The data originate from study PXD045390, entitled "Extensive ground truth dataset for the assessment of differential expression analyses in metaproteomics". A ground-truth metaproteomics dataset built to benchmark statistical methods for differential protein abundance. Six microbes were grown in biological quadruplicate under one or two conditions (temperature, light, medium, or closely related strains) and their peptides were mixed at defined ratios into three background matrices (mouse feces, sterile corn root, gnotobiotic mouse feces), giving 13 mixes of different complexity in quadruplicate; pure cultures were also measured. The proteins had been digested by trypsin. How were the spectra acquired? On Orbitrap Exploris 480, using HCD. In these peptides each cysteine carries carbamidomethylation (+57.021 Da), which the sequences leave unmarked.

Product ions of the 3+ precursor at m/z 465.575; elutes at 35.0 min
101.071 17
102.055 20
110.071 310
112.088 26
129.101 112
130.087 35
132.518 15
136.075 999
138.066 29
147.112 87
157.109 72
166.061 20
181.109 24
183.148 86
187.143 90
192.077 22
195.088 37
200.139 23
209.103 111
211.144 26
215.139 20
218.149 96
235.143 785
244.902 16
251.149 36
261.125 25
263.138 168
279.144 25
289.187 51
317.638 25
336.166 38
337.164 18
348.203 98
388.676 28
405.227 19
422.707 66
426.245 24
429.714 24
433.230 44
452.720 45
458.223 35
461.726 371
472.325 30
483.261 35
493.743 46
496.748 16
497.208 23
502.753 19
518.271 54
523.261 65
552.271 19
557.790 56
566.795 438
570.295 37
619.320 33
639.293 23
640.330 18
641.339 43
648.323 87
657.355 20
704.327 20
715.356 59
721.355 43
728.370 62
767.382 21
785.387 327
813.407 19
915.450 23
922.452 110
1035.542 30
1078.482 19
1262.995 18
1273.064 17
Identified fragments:
y1+	147.112
y2+	218.149
y3+	289.187
y4+	426.245
y5+	483.261
y6+	570.295
y7+	641.339
y8+	728.370
y9+	785.387
y10+	922.452
y10++	461.726
y11+	1035.542
y11++	518.271
y12++	566.795
y13++	648.323
b2+	263.138
y1-H2O+	129.101
y1-NH3+	130.087
y2-H2O+	200.139
y9-H2O+	767.382
y10-H2O++	452.720
y12-H2O++	557.790
a2+	235.143
int(HA-CO)	181.109
int(PL-CO)	183.148
int(HG)	195.088
int(HA)	209.103
int(PL)	211.144
int(LH)	251.149
int(YP)	261.125
int(GHAA)	337.164
int(PLH)	348.203
immonium H	110.071
immonium Y	136.075
ID: VYPLHGSASGHAAK [0.99]
Molecular formula: C62H95N19O18
Calculated mass: 1393.7102 Da
Cleavages seen: 13 of 13
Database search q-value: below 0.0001
Precursor neutral mass: 1393.703 Da
Order taken from the database: none